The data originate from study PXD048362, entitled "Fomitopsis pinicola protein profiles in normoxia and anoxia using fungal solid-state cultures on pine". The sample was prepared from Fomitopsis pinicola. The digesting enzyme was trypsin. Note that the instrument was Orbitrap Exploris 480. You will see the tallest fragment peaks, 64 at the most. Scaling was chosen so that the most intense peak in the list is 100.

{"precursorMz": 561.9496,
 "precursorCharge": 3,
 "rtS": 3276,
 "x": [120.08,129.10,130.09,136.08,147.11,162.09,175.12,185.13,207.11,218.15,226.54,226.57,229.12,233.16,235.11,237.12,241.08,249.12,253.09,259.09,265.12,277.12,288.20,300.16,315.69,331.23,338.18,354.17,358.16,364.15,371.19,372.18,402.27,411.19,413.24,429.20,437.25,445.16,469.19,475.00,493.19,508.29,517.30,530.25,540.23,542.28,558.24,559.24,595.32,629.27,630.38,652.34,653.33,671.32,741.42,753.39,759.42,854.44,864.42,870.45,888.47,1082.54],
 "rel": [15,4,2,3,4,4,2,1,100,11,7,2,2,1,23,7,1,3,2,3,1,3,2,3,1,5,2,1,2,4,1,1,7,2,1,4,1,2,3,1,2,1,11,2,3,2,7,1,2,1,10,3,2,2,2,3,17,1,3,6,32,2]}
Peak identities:
immonium Y	136.08
y1+	175.12
a2+	237.12
b2+	265.12
y2+	338.18
y3+	437.25
y4+	508.29
y5+	595.32
y6+	652.34
y7+	753.39
y8+	854.44
y10+	1082.54
Interpretation: TYSLHDLTTGSAVYR [probable, 90%]
Calculated mass: 1682.8264 Da
Share of listed intensity explained: 8%
Bonds covered: 10 of 14
Precursor neutral mass: 1682.827 Da
Order taken from the database: T1-Y2, S3-H5, D6-L7
Apparently also in the isolation window: SFEEIDAIAK (2+), giving y1+ 147.11, y2+ 218.15, b2+ 235.11, y3+ 331.23, b3+ 364.15, y4+ 402.27, b4+ 493.19, y5+ 517.30, y6+ 630.38, y7+ 759.42, y8+ 888.47